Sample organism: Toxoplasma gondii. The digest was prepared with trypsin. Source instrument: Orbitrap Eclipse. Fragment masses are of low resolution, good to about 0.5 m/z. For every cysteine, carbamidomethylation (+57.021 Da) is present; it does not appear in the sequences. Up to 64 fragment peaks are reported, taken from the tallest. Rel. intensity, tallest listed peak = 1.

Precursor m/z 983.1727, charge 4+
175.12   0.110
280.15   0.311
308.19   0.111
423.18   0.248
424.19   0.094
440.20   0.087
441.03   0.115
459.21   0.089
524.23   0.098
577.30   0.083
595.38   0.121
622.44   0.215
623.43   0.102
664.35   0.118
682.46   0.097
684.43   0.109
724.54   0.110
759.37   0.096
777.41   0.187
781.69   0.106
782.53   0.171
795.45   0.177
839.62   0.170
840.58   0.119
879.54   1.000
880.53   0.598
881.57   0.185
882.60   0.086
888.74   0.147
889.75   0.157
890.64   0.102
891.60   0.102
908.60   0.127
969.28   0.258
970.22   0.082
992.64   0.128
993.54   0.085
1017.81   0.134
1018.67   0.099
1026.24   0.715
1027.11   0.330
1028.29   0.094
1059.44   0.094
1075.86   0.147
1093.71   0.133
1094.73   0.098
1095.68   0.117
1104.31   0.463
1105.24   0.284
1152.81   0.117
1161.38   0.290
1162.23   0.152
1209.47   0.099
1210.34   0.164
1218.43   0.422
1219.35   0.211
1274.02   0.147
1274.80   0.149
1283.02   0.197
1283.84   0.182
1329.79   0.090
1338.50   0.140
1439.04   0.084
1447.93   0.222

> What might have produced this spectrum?
CFDTASLLESNQENNGVNCVDDCGHTIPCPGGVHR
Estimated confidence: high
Not ruled out: none

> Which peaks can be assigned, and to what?
175.12 (y1); 622.44 (y6); 782.53 (y7); 879.54 (y8); 992.64 (y9); 1093.71 (y10); 724.54 (y13++); 839.62 (y15++); 969.28 (y17++); 1026.24 (y18++); 1075.86 (y19++); 1104.31 (y20++); 1161.38 (y21++); 1218.43 (y22++); 308.19 (b2); 423.18 (b3); 524.23 (b4); 595.38 (b5); 682.46 (b6); 795.45 (b7); 908.60 (b8); 577.30 (b5-H2O); 664.35 (b6-H2O); 777.41 (b7-H2O); 280.15 (a2); 424.19 (b3 M+1); 623.43 (y6 M+1); 880.53 (y8 M+1); 993.54 (y9 M+1); 1094.73 (y10 M+1)

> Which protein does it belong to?
Micronemal protein 1 (MIC1, O00834), residues 85 to 119.